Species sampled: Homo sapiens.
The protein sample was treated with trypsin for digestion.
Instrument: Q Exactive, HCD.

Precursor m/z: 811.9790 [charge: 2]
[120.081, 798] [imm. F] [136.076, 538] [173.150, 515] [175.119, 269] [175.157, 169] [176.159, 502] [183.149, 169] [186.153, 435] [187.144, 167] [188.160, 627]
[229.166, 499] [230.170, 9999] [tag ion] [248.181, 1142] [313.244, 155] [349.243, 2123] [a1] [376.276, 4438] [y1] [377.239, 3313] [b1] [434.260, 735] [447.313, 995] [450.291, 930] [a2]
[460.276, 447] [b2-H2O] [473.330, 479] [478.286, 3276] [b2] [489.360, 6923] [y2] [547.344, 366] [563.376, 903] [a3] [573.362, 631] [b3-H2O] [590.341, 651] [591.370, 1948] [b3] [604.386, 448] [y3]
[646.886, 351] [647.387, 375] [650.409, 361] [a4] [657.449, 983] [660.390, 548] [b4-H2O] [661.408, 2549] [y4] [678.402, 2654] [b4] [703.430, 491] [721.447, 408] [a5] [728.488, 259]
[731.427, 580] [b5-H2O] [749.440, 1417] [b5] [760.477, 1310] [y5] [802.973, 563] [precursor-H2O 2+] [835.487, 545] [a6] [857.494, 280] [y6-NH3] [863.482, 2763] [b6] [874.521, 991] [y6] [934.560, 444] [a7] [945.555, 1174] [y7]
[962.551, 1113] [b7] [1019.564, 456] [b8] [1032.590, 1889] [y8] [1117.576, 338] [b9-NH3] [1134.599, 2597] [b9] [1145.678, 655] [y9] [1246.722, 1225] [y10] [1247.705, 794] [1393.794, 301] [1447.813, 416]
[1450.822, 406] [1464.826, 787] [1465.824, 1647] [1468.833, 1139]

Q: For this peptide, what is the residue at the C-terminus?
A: K (lysine).

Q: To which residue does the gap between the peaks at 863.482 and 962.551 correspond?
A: Peak-to-peak difference 99.069; matches valine (V), residue mass 99.068.

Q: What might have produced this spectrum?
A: [TMT6plex]-FTLSANVGDLK[TMT6plex]
Confidence in the match: confident, 99%